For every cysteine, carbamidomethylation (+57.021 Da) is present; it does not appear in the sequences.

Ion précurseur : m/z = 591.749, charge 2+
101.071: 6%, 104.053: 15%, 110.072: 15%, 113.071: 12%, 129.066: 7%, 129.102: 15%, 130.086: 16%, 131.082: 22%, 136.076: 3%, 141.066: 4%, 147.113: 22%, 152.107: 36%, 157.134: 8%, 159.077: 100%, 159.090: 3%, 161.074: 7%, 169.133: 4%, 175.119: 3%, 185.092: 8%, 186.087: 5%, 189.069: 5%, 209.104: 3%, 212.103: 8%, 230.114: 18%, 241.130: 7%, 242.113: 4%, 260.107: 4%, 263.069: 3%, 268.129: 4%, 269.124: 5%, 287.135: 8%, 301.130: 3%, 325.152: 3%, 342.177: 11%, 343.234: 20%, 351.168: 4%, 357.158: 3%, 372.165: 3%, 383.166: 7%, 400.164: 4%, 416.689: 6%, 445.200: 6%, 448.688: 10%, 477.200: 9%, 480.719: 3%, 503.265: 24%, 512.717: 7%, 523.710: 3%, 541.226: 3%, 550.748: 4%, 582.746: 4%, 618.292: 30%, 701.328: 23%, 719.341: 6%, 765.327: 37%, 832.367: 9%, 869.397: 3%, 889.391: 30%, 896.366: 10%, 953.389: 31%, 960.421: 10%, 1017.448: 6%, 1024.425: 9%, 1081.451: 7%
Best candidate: TGAGMM(+15.99)DCK(+68.03)K
Assignment confidence: very high, 98%
Modified residues: oxidation on M6 and crotonylation on K9 | Elemental formula: C46H79N13O17S3 | Share of listed intensity explained: 79% | Cleavages seen: 9 of 9 | Protein match: Elongation factor Ts (tsf, P0A6P3) | Residues: 16-25 | Organism: Escherichia coli
Assigned peaks: 101.071 is internal GA-CO, 104.053 is imm M, 129.066 is internal GA, 129.102 is y_1-H2O, 130.086 is y_1-NH3, 131.082 is a_2, 141.066 is b_2-H2O, 147.113 is y_1, 159.077 is b_2, 161.074 is internal GM-CO, 186.087 is internal GAG, 189.069 is internal GM, 212.103 is b_3-H2O, 230.114 is b_3, 260.107 is internal AGM, 263.069 is internal M(+15.99)D, 269.124 is b_4-H2O, 287.135 is b_4, 343.234 is y_2, 351.168 is y_5-CH4SO^2, 357.158 is internal CK(+68.03), 383.166 is y_5^2, 400.164 is b_5-H2O, 416.689 is y_6-CH4SO^2, 445.200 is y_7-CH4SO^2, 448.688 is y_6^2, 477.200 is y_7^2, 480.719 is y_8-CH4SO^2, 503.265 is y_3, 512.717 is y_8^2, 541.226 is y_9^2, 582.746 is p-H2O^2, 618.292 is y_4, 701.328 is y_5-CH4SO, 765.327 is y_5, 832.367 is y_6-CH4SO, 889.391 is y_7-CH4SO, 896.366 is y_6, 953.389 is y_7, 1017.448 is y_9-CH4SO, 1024.425 is y_8, 1081.451 is y_9

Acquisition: This one is from Escherichia coli. Sample conditions: material: whole-cell protein; genotype: wild type; extract: crotonyl-lysine peptide enrichment. Digestion protease: trypsin. Spectra from Q Exactive, fragmentation method HCD.